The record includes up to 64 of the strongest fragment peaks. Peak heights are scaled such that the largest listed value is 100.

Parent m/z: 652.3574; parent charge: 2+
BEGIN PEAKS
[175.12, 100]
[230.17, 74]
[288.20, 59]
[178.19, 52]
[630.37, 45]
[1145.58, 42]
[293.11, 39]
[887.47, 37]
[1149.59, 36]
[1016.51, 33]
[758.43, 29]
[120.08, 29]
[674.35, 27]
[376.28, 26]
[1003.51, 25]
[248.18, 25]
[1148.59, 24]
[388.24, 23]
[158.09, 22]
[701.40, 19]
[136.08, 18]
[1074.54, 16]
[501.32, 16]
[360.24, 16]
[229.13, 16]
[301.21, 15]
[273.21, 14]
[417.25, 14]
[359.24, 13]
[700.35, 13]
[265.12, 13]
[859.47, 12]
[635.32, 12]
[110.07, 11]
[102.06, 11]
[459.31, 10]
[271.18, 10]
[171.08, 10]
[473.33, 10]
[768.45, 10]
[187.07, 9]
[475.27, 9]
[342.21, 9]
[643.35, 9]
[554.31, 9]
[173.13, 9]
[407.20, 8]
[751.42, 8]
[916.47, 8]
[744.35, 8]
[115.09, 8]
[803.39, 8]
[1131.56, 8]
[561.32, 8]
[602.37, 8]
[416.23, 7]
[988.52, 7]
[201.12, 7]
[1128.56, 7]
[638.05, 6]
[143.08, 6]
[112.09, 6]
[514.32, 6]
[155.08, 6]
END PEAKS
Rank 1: (tmt)-ASLEAGEELR
Estimated probability: 0.99
Formula: C52[13C]4H95N14[15N]O20; Calculated mass: 1302.6982 Da; Mass error: +1.5 ppm; Bond coverage: 9 of 9; Protein's organism: Homo sapiens; Precursor neutral mass: 1302.700 Da
Peak annotations: 102.06 [immonium E]; 112.09 [immonium R-NH3]; 158.09 [y1-NH3]; 173.13 [internal-SL-CO]; 175.12 [y1]; 187.07 [internal-GE]; 201.12 [internal-SL]; 230.17 [tag ion]; 271.18 [y2-NH3]; 273.21 [a1]; 288.20 [y2]; 301.21 [b1]; 360.24 [a2]; 388.24 [b2]; 417.25 [y3]; 473.33 [a3]; 501.32 [b3]; 602.37 [a4]; 630.37 [b4]; 643.35 [parent-H2O 2+]; 674.35 [y6]; 701.40 [b5]; 758.43 [b6]; 803.39 [y7]; 859.47 [a7]; 887.47 [b7]; 916.47 [y8]; 988.52 [a8]; 1003.51 [y9]; 1016.51 [b8]

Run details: This sample is of Homo sapiens origin. Protease for the digest: trypsin. The fragmentation method was HCD, and the measurements were made on Q Exactive.